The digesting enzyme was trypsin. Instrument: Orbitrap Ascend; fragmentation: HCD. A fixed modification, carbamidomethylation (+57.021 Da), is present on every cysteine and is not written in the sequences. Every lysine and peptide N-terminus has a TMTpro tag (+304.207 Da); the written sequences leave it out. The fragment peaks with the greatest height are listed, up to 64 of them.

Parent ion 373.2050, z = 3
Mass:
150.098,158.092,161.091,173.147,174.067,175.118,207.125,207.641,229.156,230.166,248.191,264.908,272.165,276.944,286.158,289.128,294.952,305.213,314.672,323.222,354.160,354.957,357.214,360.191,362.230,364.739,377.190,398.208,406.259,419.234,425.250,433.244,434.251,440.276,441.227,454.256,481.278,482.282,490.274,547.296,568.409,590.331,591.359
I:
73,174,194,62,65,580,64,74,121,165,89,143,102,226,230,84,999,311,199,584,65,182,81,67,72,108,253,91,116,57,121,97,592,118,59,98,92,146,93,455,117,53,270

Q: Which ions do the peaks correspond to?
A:
| m/z | ion |
|---|---|
| 175.118 | y(1) +R |
| 377.190 | y(3) +AM |
| 490.274 | y(4) +I |
| 547.296 | y(5) +G |
| 434.251 | b(1) +E |
| 286.158 | b(2)(2+) +H |
| 314.672 | b(3)(2+) +G |
| 158.092 | y(1)-NH3 |
| 289.128 | y(2)-NH3 |
| 406.259 | a(1) |
| 305.213 | whole tag |

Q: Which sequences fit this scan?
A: EHGIAMR
Reliability: 0.95

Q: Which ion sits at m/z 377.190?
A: Assignment for m/z 377.190: y(3), i.e. the last 3 residues (AMR), charge 1+.